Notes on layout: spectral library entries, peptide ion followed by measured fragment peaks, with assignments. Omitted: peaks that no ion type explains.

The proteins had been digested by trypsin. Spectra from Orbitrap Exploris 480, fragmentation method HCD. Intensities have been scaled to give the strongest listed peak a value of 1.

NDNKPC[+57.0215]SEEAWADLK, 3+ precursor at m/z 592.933
102.055   0.60 <immonium E>
129.102   1.00 <y1-H2O>
130.086   0.21 <y1-NH3>
147.113   0.51 <y1>
159.091   0.59 <immonium W>
202.082   0.26 <a2>
213.050   0.15 <b2-NH3>
230.075   0.31 <b2>
260.196   0.81 <y2>
373.151   0.17 <internal-WAD>
375.223   0.24 <y3>
446.260   0.52 <y4>
632.340   0.71 <y5>
653.297   0.28 <y11 2+>
703.378   0.67 <y6>
717.342   0.19 <y12 2+>
831.875   0.16 <y14 2+>
832.415   0.58 <y7>
1048.498   0.15 <y9>
1305.577   0.60 <y11>
Assignment confidence: 99%

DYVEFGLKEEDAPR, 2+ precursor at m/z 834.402
120.081   0.27 <immonium F>
136.075   0.64 <immonium Y>
175.119   0.67 <y1>
235.144   0.36 <internal-YV-CO>
251.102   0.55 <a2>
263.139   0.34 <internal-YV>
279.097   0.99 <b2>
343.208   0.83 <y3>
378.163   0.47 <b3>
507.206   0.41 <b4>
581.299   0.54 <y10 2+>
645.820   0.30 <y11 2+>
646.321   0.31 <y11 2+ iso1>
695.354   0.57 <y12 2+>
716.321   0.37 <y6>
825.894   0.49 <prec-NH3 2+>
844.416   0.55 <y7>
1014.520   1.00 <y9>
1161.587   0.69 <y10>
1290.629   0.56 <y11>
1325.581   0.26 <b11>
Assignment confidence: 99%

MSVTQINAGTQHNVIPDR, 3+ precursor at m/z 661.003
104.053   0.56 <immonium M>
110.071   0.41 <immonium H>
175.119   0.37 <y1>
191.085   0.34 <a2>
201.069   0.38 <b2-H2O>
219.079   0.55 <b2>
230.113   0.46 <internal-TQ>
252.109   0.23 <internal-HN>
300.137   0.53 <b3-H2O>
318.147   0.13 <b3>
387.198   1.00 <y3>
419.195   0.15 <b4>
500.282   0.33 <y4>
568.793   0.22 <y10 2+>
599.351   0.14 <y5>
604.312   0.24 <y11 2+>
713.393   0.31 <y6>
717.875   0.83 <y13 2+>
773.393   0.40 <y14-NH3 2+>
781.904   0.31 <y14 2+>
823.918   0.17 <y15-NH3 2+>
832.428   0.77 <y15 2+>
850.450   0.26 <y7>
881.964   0.16 <y16 2+>
925.479   0.20 <y17 2+>
1136.582   0.30 <y10>
1207.616   0.19 <y11>
1321.661   0.28 <y12>
Assignment confidence: 99%